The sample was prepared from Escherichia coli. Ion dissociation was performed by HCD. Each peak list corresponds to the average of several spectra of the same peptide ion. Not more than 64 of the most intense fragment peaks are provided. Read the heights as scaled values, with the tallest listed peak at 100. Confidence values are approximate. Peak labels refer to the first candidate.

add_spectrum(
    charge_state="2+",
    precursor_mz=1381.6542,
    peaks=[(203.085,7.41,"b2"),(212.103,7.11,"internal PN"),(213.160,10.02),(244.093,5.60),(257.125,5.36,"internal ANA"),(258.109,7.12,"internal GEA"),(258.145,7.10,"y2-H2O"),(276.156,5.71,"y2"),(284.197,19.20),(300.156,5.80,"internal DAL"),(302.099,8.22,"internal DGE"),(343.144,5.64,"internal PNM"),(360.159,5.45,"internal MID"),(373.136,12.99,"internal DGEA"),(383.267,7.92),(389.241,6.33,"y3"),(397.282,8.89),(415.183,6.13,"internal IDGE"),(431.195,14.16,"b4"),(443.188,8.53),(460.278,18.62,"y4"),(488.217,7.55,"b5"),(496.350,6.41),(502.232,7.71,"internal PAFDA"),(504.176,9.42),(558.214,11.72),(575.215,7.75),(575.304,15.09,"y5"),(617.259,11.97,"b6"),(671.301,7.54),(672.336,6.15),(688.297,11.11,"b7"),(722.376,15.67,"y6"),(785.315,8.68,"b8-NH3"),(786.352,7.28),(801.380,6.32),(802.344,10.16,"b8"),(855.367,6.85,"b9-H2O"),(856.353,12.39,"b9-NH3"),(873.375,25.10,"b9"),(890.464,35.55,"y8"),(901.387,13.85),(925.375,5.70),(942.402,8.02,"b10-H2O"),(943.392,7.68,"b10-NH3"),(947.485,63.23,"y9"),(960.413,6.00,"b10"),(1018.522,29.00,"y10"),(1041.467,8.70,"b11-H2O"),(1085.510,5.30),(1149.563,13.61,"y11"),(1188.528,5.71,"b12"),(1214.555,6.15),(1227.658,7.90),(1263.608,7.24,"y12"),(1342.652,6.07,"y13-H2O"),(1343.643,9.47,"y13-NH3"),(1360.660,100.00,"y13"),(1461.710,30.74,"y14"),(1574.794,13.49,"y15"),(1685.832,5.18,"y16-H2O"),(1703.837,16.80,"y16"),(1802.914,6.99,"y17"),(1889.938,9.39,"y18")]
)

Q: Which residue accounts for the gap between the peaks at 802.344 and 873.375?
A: The gap comes to 71.031. The residue that fits is alanine (A), residue mass 71.037.

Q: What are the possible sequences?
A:
1. AMIDGEANASVELTPNMAGPAFDALEK (99%)

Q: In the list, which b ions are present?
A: b2, b4, b5, b6, b7, b8, b9, b10 and b12.

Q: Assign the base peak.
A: At m/z 1360.660: y13, corresponding to the last 13 residues (PNMAGPAFDALEK), charge 1+.

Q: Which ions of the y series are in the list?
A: y2, y3, y4, y5, y6, y8, y9, y10, y11, y12, y13, y14, y15, y16, y17 and y18.